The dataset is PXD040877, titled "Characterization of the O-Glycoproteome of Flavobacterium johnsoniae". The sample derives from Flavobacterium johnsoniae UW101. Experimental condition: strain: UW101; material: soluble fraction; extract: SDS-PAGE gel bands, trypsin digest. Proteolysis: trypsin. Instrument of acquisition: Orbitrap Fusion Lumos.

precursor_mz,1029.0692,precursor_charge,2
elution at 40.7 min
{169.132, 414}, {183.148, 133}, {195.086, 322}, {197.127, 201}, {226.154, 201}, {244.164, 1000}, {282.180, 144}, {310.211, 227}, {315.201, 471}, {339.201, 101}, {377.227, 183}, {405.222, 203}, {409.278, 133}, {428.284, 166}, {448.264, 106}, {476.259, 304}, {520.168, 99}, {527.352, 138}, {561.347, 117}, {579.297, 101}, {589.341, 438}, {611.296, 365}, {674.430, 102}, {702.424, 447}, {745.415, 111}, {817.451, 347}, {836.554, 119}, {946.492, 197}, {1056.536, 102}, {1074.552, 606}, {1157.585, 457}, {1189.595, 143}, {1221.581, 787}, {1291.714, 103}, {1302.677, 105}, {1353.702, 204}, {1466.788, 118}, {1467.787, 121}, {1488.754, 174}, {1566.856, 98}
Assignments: 244.164: y2, 315.201: y3, 428.284: y4, 527.352: y5, 836.554: y8, 195.086: b2, 405.222: b4, 476.259: b5, 589.341: b6, 702.424: b7, 817.451: b8, 946.492: b9, 1074.552: b10, 1221.581: b11, 611.296: b11++, 226.154: y2-H2O, 1291.714: y12-CH4SO, 1056.536: b10-H2O, 1157.585: b11-CH4SO, 1353.702: b13-CH4SO, 1466.788: b14-CH4SO, 377.227: a4, 448.264: a5, 561.347: a6, 674.430: a7, 169.132: PV-CO internal, 197.127: PV internal, 282.180: PIA internal, 310.211: PVI internal, 339.201: GPIA internal, 409.278: PVIV internal, 520.168: DEQM(ox) internal, 1467.787: b14-CH4SO 13C
Sequences that fit:
- HGPIALIDEQM(ox)PVIVIAPK 99%
Formula: C94H157N23O26S
Matched intensity: 91%
Protein: Glutamine--fructose-6-phosphate aminotransferase [isomerizing] (glmS, A5FLQ7)
Taxon: Flavobacterium johnsoniae